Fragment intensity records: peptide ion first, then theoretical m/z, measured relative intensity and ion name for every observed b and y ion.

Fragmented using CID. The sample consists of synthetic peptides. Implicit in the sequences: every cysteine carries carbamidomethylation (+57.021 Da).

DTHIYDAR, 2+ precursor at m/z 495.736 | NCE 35
175.12  4 <y(1)>;
217.08  1 <b(2)>;
234.12  1 <b(4)(2+)>;
246.16  100 <y(2)>;
315.65  1 <b(5)(2+)>;
319.17  1 <y(5)(2+)>;
354.14  23 <b(3)>;
361.18  3 <y(3)>;
373.16  1 <b(6)(2+)>;
387.70  66 <y(6)(2+)>;
438.22  20 <y(7)(2+)>;
467.22  41 <b(4)>;
524.25  65 <y(4)>;
630.29  6 <b(5)>;
637.33  23 <y(5)>;
745.32  98 <b(6)>;
774.39  3 <y(6)>;
816.35  1 <b(7)>;
875.44  1 <y(7)>

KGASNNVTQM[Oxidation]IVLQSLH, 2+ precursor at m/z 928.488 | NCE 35
269.16  7 <y(2)>;
344.19  2 <b(4)>;
356.19  44 <y(3)>;
458.24  8 <b(5)>;
484.25  29 <y(4)>;
524.25  21 <b(10)(2+)>;
572.28  22 <b(6)>;
580.79  22 <b(11)(2+)>;
593.32  5 <y(10)(2+)>;
597.34  100 <y(5)>;
630.32  19 <b(12)(2+)>;
671.35  74 <b(7)>;
686.87  30 <b(13)(2+)>;
696.40  63 <y(6)>;
750.90  13 <b(14)(2+)>;
772.39  32 <b(8)>;
794.41  36 <b(15)(2+)>;
800.41  11 <y(14)(2+)>;
809.49  32 <y(7)>;
850.95  24 <b(16)(2+)>;
864.44  51 <y(16)(2+)>;
900.45  60 <b(9)>

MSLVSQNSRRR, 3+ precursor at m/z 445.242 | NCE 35
166.11  1 <y(2)(2+)>;
175.12  12 <y(1)>;
219.08  7 <b(2)>;
244.16  8 <y(3)(2+)>;
331.22  13 <y(2)>;
332.16  10 <b(3)>;
344.70  5 <y(5)(2+)>;
408.73  18 <y(6)(2+)>;
431.23  22 <b(4)>;
452.25  10 <y(7)(2+)>;
487.32  6 <y(3)>;
501.78  27 <y(8)(2+)>;
502.25  22 <b(9)(2+)>;
518.26  8 <b(5)>;
558.32  63 <y(9)(2+)>;
574.35  7 <y(4)>;
580.30  8 <b(10)(2+)>;
601.84  100 <y(10)(2+)>;
646.32  5 <b(6)>;
688.40  6 <y(5)>;
760.37  4 <b(7)>;
847.40  1 <b(8)>

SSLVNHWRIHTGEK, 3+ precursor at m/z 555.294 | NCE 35
167.09  1 <y(3)(2+)>;
175.07  5 <b(2)>;
276.16  1 <y(2)>;
286.15  1 <y(5)(2+)>;
288.16  6 <b(3)>;
319.67  1 <b(6)(2+)>;
333.18  2 <y(3)>;
342.69  1 <y(6)(2+)>;
387.22  3 <b(4)>;
420.74  6 <y(7)(2+)>;
434.22  6 <y(4)>;
490.76  10 <b(8)(2+)>;
501.27  2 <b(5)>;
513.78  16 <y(8)(2+)>;
571.28  3 <y(5)>;
582.31  16 <y(9)(2+)>;
615.83  8 <b(10)(2+)>;
638.33  6 <b(6)>;
639.33  67 <y(10)(2+)>;
666.35  4 <b(11)(2+)>;
684.37  3 <y(6)>;
688.86  100 <y(11)(2+)>;
694.86  5 <b(12)(2+)>;
745.40  91 <y(12)(2+)>;
759.38  41 <b(13)(2+)>;
788.92  14 <y(13)(2+)>;
824.40  2 <b(7)>;
840.47  1 <y(7)>;
980.51  1 <b(8)>;
1026.55  1 <y(8)>;
1093.59  1 <b(9)>;
1163.61  1 <y(9)>;
1277.65  1 <y(10)>